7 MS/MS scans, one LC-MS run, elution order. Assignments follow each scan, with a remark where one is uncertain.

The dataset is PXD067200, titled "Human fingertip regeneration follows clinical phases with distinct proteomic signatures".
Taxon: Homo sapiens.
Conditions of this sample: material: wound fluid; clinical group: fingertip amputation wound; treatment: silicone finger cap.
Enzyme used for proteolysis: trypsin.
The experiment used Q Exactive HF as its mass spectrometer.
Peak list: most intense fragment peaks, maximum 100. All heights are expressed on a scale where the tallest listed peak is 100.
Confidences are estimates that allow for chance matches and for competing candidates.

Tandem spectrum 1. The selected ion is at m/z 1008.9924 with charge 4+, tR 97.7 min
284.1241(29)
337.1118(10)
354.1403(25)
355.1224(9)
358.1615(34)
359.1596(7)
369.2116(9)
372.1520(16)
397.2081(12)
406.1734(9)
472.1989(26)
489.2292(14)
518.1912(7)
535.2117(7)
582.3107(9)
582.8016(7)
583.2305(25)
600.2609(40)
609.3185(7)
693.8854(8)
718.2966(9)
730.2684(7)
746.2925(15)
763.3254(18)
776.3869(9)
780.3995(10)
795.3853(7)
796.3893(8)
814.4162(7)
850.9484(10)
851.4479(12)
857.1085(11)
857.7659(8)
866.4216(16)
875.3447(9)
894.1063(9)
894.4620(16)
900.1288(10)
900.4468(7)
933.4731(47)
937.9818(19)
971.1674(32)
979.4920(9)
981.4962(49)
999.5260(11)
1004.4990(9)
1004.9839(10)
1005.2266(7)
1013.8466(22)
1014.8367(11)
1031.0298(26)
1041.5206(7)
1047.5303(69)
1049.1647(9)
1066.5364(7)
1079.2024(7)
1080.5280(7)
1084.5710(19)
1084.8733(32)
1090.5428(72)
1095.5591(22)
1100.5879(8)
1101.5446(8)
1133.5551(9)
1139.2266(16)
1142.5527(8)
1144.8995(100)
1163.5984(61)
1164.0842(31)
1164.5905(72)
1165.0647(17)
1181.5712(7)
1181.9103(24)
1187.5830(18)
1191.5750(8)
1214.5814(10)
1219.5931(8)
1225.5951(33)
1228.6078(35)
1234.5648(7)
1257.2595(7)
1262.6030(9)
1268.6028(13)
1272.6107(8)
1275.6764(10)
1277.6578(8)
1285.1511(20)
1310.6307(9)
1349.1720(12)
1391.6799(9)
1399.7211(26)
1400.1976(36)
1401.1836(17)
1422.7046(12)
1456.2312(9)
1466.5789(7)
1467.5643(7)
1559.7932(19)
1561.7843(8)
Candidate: DIENQYETQITQIEHEVSSSGQEVQSSAK[+42.0470]EVTQLR
Assignment confidence: 0.30
Could also be: none
Neutral mass: 4031.940 Da
Peak labels: 1164.59 y21^2; 600.26 b5; 1400.20 y25^2; 358.16 b3; 472.20 b4; 583.23 b5-17; 763.33 b6; 746.29 b6-17; 851.45 y15^2; 900.13 y24^3; 1004.50 parent-18^4; 1391.68 y25-17^2; 875.34 b7-17; 1234.56 b10

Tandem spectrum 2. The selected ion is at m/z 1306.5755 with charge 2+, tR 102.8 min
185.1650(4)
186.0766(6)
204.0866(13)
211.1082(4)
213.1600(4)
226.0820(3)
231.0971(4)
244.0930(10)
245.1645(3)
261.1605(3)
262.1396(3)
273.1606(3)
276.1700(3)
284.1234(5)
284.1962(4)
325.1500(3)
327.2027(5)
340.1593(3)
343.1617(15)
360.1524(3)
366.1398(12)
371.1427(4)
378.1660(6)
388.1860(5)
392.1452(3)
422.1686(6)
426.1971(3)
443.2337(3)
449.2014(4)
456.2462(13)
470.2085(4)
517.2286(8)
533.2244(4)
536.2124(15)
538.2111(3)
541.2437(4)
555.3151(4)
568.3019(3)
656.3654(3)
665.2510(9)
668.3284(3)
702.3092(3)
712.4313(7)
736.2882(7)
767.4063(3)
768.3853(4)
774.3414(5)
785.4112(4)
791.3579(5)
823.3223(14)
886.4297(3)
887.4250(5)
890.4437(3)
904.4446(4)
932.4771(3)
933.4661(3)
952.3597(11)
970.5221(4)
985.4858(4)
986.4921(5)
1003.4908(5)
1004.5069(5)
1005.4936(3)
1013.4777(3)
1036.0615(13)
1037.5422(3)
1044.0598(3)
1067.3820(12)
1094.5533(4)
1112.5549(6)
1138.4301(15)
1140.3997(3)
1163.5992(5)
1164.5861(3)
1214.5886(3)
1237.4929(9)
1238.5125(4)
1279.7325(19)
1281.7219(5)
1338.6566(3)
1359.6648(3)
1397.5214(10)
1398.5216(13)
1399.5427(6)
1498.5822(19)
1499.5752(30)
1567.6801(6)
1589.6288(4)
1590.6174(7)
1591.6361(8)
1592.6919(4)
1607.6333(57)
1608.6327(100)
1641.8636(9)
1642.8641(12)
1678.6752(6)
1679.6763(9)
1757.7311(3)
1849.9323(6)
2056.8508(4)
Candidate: no peptide assigned
Neutral mass: 2611.136 Da

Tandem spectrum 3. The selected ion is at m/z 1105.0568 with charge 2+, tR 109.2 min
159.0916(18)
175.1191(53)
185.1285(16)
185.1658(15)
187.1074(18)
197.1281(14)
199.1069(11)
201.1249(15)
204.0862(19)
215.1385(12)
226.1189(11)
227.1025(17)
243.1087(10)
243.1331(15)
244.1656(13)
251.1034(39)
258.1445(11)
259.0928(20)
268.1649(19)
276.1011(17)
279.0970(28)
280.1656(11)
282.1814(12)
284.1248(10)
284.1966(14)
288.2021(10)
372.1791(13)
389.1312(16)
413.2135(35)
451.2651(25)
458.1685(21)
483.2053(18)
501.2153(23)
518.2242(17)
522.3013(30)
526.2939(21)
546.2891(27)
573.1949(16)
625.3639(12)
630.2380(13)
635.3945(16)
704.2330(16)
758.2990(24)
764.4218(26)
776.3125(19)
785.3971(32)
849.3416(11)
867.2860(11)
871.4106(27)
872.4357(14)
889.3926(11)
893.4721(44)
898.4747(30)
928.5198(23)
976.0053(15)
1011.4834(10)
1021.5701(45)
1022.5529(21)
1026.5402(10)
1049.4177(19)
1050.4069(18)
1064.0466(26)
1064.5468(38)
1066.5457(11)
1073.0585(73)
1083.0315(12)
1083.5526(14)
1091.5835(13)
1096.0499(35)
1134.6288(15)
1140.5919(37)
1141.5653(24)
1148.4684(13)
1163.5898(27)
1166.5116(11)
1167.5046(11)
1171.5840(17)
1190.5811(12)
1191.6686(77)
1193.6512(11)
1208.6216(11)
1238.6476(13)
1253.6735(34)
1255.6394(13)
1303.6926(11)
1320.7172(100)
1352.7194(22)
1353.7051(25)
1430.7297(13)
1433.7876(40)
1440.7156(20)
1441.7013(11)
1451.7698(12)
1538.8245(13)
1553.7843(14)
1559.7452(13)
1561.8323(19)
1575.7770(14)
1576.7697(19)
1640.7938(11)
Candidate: [+42.0106]-TDLEM[+15.9949]QIEGLKEELAYLR
Assignment confidence: 0.85
Could also be: none
Precursor error: +0.3 ppm | Bond coverage: 15 of 17 | Neutral mass: 2208.099 Da
Peak labels: 1320.72 y11; 1191.67 y10; 1073.06 parent-64^2; 175.12 y1; 1021.57 y8; 893.47 y7; 1433.79 y12; 1096.05 parent-18^2; 522.30 y4; 871.41 b15-17^2; 764.42 y6; 451.27 y3; 758.30 b6-18; 501.22 b4; 259.09 b2; 1561.83 y13; 776.31 b6; 483.21 b4-18; 518.22 internal-LEM[+15.9949]Q; 635.39 y5; 976.01 y16^2; 630.24 b5-18; 372.18 b3; 1303.69 y11-17; 889.39 b7; 288.20 y2

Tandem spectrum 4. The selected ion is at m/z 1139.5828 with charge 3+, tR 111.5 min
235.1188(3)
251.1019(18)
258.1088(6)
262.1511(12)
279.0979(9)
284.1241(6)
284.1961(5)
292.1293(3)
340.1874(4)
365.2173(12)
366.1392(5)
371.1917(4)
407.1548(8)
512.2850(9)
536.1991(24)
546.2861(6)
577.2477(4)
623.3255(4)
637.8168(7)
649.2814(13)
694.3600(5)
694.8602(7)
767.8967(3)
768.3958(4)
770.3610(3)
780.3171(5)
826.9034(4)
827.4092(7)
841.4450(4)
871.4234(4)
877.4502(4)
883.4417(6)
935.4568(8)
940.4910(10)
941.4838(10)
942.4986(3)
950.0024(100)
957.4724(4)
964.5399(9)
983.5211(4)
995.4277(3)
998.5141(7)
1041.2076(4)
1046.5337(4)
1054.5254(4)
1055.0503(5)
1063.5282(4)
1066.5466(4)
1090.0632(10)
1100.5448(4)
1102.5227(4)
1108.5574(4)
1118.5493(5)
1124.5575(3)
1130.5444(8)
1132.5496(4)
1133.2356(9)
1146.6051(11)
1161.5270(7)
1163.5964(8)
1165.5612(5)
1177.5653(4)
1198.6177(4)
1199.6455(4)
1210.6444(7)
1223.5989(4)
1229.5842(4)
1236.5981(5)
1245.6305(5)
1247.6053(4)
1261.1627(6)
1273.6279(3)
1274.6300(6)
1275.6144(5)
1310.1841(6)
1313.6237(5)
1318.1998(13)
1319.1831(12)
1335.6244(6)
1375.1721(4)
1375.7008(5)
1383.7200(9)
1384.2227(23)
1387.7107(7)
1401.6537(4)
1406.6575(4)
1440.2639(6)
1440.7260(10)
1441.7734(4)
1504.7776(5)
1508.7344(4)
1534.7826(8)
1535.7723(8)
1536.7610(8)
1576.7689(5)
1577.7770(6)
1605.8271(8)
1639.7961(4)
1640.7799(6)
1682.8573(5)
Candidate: DYQELMNTKLALDLEIATYRTLLEGEESR isolated at M+2
Assignment confidence: 0.90
Could also be: none
Bond coverage: 11 of 28 | Neutral mass: 3415.727 Da (M+2 peak)
Peak labels: 536.20 b4; 1384.22 y24^2 iso1; 251.10 a2; 1318.20 y23^2; 649.28 b5; 262.15 y2; 1146.61 y20^2; 1090.06 y19^2; 940.49 y16^2; 279.10 b2; 1383.72 y24^2; 1133.24 parent-17^3; 407.15 b3; 1210.64 y21^2; 1261.16 y22^2; 1440.26 y25^2; 1236.60 b10; 1504.78 y26^2; 780.32 b6; 371.19 internal-QEL

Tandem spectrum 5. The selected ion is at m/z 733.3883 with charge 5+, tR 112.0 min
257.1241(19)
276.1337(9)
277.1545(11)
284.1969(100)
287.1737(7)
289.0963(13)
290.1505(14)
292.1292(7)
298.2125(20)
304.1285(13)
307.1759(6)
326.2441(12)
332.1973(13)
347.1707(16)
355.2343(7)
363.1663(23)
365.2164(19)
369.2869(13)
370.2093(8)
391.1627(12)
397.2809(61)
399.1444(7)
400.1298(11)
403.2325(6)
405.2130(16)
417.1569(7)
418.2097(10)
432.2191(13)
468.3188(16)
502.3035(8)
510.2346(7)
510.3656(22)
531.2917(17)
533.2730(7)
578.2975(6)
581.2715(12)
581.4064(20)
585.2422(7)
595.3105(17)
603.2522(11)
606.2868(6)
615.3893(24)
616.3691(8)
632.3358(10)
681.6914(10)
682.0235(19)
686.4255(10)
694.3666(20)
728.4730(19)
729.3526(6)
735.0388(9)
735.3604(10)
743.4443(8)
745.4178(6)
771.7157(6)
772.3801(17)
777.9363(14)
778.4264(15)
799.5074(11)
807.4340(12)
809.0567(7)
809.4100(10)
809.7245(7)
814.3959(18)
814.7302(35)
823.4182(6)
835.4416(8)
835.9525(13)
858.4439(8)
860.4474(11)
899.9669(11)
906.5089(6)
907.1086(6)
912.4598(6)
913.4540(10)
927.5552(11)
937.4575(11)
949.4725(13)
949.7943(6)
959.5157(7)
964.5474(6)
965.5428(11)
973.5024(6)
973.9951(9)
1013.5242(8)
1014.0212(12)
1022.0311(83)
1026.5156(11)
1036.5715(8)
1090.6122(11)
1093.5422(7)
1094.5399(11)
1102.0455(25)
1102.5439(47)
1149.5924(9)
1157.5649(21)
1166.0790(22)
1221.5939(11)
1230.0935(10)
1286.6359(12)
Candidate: ALVLIAFAQYLQQC[+57.0215]PFEDHVK[+42.0106]LVNEVTEFAK
Assignment confidence: 0.80
Could also be: none
Neutral mass: 3661.905 Da
Peak labels: 284.20 b3; 397.28 b4; 1102.54 y18^2; 363.17 internal-AQY; 510.37 b5; 1157.56 y19-18^2; 694.37 y6; 298.21 internal-LIA; 581.41 b6; 682.02 y17^3; 365.22 y3; 728.47 b7; 595.31 y5; 405.21 internal-QYL; 347.17 internal-FAQ; 778.43 y13^2; 290.15 internal-AFA; 835.95 y14^2; 332.20 internal-IAF; 369.29 a4; 1014.02 y17-17^2; 326.24 internal-LVL; 1221.59 y20-18^2; 799.51 b8; 1090.61 b10; 927.56 b9; 937.46 y8; 735.36 y18^3; 418.21 internal-AFAQ; 974.00 y16^2; 1149.59 y10; 370.21 internal-LQQ; 858.44 y21^3; 1013.52 y17-18^2; 510.23 internal-FAQY; 417.16 internal-QQC[+57.0215]; 1093.54 y18-18^2; 533.27 internal-QYLQ; 403.23 internal-IAFA; 823.42 y7

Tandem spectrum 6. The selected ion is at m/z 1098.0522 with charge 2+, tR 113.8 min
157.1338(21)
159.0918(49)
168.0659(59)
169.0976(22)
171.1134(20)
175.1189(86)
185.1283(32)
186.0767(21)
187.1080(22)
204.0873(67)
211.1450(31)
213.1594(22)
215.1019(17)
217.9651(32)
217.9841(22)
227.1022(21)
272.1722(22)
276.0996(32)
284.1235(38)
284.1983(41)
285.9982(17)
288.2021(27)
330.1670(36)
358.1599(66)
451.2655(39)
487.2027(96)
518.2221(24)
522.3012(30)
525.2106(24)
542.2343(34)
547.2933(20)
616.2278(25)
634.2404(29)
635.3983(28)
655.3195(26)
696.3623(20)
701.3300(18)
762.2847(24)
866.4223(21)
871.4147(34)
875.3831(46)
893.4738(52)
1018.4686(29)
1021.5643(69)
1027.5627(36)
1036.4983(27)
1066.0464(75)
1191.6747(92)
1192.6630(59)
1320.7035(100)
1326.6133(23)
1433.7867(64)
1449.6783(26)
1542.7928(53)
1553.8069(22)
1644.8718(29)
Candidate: [+27.9949]-TDLEM[+15.9949]QIEGLKEELAYLR
Assignment confidence: 0.85
Could also be: none
Precursor error: +3.2 ppm | Bond coverage: 13 of 17 | Neutral mass: 2194.090 Da
Peak labels: 1320.70 y11; 487.20 b4; 1191.67 y10; 175.12 y1; 1066.05 parent-64^2; 1021.56 y8; 358.16 b3; 1433.79 y12; 893.47 y7; 875.38 b7; 451.27 y3; 330.17 a3; 276.10 internal-M[+15.9949]Q; 185.13 internal-LA; 522.30 y4; 634.24 b5; 635.40 y5; 288.20 y2; 616.23 b5-18; 762.28 b6; 157.13 internal-LA-28; 171.11 internal-GL

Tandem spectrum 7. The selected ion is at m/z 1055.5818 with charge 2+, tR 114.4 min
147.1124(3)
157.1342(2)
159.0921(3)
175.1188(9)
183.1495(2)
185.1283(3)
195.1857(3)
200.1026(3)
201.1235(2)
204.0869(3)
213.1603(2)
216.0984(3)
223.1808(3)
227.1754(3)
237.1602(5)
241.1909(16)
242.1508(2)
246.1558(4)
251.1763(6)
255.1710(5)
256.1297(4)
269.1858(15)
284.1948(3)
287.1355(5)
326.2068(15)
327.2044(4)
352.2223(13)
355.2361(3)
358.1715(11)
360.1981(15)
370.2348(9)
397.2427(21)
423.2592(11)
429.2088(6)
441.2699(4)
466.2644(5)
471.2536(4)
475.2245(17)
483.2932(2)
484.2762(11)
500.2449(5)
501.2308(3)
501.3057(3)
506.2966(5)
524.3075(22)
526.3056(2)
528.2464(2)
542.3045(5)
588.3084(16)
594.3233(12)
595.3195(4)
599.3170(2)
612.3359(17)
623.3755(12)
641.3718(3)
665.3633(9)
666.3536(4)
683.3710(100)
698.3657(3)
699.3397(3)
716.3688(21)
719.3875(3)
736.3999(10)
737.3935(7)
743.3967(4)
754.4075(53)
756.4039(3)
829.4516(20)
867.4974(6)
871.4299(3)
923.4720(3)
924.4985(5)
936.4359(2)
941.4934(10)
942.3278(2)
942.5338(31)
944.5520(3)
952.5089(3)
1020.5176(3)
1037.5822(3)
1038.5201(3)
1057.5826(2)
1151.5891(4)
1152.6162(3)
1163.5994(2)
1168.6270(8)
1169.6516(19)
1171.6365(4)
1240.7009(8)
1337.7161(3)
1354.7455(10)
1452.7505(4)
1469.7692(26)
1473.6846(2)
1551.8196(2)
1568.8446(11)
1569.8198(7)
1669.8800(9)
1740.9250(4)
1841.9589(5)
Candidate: [+42.0106]-ILTATVDNANILLQIDNAR
Assignment confidence: 0.50
Could also be: none
Neutral mass: 2109.149 Da
Peak labels: 942.53 y8; 1469.77 y13; 524.31 b5-18; 716.37 y6; 829.45 y7; 1169.65 y10; 612.34 y11-17^2; 475.22 y4; 588.31 y5; 241.19 a2; 360.20 y3; 269.19 b2; 352.22 b3-18; 623.38 b6-18; 1568.84 y14; 423.26 b4-18; 941.49 b9; 1354.75 y12; 1669.88 y15; 175.12 y1; 370.23 b3; 1168.63 b11; 1240.70 y11; 251.18 b2-18; 1841.96 y17; 1452.75 y13-17; 1740.93 y16; 1151.59 b11-17; 441.27 b4; 246.16 y2; 699.34 y6-17; 698.37 y6-18; 227.18 internal-IL; 923.47 b9-18; 1038.52 b10-17; 355.24 internal-LLQ; 756.40 b7; 1337.72 y12-17; 201.12 internal-TV; 242.15 internal-LQ; 1551.82 y14-17